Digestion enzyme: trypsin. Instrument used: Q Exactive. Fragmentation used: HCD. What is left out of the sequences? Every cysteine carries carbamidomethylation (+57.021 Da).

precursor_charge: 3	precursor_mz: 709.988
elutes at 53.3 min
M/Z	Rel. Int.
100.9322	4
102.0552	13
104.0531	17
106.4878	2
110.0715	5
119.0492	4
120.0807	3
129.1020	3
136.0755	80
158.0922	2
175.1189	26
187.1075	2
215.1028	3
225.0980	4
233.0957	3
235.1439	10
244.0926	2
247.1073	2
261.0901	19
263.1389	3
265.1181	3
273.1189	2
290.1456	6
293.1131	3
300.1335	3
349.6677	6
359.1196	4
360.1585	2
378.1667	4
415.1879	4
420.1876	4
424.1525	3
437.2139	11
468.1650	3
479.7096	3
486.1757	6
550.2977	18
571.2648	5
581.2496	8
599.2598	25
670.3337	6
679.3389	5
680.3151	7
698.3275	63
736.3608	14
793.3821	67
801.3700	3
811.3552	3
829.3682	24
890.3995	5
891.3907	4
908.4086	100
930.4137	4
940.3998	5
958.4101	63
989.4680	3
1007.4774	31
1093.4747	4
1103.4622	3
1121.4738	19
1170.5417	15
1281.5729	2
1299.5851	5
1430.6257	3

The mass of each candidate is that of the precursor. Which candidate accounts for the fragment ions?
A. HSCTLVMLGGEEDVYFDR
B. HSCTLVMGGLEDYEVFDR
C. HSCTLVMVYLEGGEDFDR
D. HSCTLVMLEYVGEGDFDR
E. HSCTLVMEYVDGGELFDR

E fits best.

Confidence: 99%
Ions assigned: E immonium at 102.06; M immonium at 104.05; H immonium at 110.07; F immonium at 120.08; Y immonium at 136.08; y1-NH3 at 158.09; y1 at 175.12; internal VD-CO at 187.11; internal VD at 215.10; b2 at 225.10; internal ME-CO at 233.10; internal YV-CO at 235.14; internal GGE at 244.09; internal ME at 261.09; internal YV at 263.14; internal EY-CO at 265.12; y2-NH3 at 273.12; y2 at 290.15; internal EY at 293.11; b5++ at 300.13; b6++ at 349.67; internal DGGE at 359.12; internal VME at 360.16; internal YVD at 378.17; b7++ at 415.19; y3-NH3 at 420.19; internal MEY at 424.15; y3 at 437.21; b4-H2O at 468.17; b8++ at 479.71; b4 at 486.18; y4 at 550.30; a5 at 571.26; b5-H2O at 581.25; b5 at 599.26; a6 at 670.33; y5 at 679.34; b6-H2O at 680.32; b6 at 698.33; y6 at 736.36; y7 at 793.38; a7 at 801.37; b7-H2O at 811.36; b7 at 829.37; y8-H2O at 890.40; y8-NH3 at 891.39; y8 at 908.41; a8 at 930.41; b8-H2O at 940.40; b8 at 958.41; y9-H2O at 989.47; y9 at 1007.48; a9 at 1093.47; b9-H2O at 1103.46; b9 at 1121.47; y10 at 1170.54; y11-H2O at 1281.57; y11 at 1299.59; y12 at 1430.63